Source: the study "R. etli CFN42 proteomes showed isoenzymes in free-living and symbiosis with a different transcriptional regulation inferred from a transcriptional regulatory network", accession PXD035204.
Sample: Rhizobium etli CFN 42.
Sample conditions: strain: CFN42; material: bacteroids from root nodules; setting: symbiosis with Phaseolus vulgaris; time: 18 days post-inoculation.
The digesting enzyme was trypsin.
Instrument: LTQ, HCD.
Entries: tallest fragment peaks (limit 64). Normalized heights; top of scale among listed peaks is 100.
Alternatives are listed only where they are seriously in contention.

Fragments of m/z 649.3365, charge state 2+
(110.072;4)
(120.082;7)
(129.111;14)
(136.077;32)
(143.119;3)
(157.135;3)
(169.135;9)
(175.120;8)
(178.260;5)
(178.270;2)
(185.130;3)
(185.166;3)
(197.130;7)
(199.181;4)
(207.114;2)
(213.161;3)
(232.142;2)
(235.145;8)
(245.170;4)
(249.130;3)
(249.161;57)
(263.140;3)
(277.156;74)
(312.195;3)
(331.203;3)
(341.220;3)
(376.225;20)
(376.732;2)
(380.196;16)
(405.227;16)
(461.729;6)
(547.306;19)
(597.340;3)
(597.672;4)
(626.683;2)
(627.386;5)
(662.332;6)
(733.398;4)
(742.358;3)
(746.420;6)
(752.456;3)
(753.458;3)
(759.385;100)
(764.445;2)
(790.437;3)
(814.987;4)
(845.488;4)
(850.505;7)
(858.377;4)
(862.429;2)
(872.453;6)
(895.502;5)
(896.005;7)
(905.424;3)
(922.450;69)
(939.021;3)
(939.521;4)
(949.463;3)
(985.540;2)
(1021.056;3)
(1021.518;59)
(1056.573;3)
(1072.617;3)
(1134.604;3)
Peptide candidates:
1. YLVYPDMQLR 99%
Modified residues: none
Molecular formula: C60H92N14O16S
Theoretical neutral mass: 1296.6536 Da
Precursor mass error: +3.7 ppm
Intensity explained: 72%
Backbone bonds with an ion: 7 of 9
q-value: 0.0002
From protein: Beta-1,2-glucan production associated transmembrane protein (ndvB, Q2K345)
Position in protein: 1847-1856
Taxon: Rhizobium etli
Observed mass: 1296.658 Da
Residues the ladder does not order: M7-L9
Fragment annotation: 175.120 -> y1 +R, 547.306 -> y4 +MQL, 662.332 -> y5 +D, 759.385 -> y6 +P, 380.196 -> y6++, 922.450 -> y7 +Y, 461.729 -> y7++, 1021.518 -> y8 +V, 1134.604 -> y9 +L, 277.156 -> b2 +YL, 376.225 -> b3 +V, 742.358 -> y6-NH3, 905.424 -> y7-NH3, 249.161 -> a2, 185.166 -> internal LV-CO, 213.161 -> internal LV, 235.145 -> internal VY-CO, 263.140 -> internal VY, 136.077 -> Imm-Y